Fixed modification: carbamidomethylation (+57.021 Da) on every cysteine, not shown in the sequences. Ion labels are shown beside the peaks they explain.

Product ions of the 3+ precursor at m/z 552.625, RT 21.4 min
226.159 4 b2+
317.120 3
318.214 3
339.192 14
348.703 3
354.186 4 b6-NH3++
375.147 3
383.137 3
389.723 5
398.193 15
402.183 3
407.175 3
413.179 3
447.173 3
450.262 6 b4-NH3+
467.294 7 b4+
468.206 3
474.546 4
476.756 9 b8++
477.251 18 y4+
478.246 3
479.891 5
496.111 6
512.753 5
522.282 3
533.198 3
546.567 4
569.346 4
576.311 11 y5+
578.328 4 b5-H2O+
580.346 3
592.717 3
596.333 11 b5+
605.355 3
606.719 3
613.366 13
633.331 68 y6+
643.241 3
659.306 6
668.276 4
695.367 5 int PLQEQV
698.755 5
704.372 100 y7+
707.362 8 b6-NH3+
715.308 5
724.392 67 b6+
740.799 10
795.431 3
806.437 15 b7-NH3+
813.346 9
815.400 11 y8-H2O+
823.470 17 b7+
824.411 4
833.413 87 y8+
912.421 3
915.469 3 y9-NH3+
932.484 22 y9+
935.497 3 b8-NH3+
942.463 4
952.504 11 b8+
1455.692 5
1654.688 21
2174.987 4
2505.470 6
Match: KPLQEQVEAGVCGLK - secure, 99%
PTMs: only the fixed ones | Chemical formula: C71H122N20O23S | Matched intensity: 69% | Bond coverage: 9 of 14 | Organism: Periconia digitata | Stretches of unproven order: K1-P2, L3-Q4, C12-K15

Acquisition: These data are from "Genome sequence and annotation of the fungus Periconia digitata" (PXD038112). Source species: Periconia digitata. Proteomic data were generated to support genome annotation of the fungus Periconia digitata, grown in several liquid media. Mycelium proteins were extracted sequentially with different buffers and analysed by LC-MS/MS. Sample conditions: strain: Y3 (CNCM I-4278); material: mycelium. The digestion used trypsin. Mass spectrometer used: timsTOF Pro.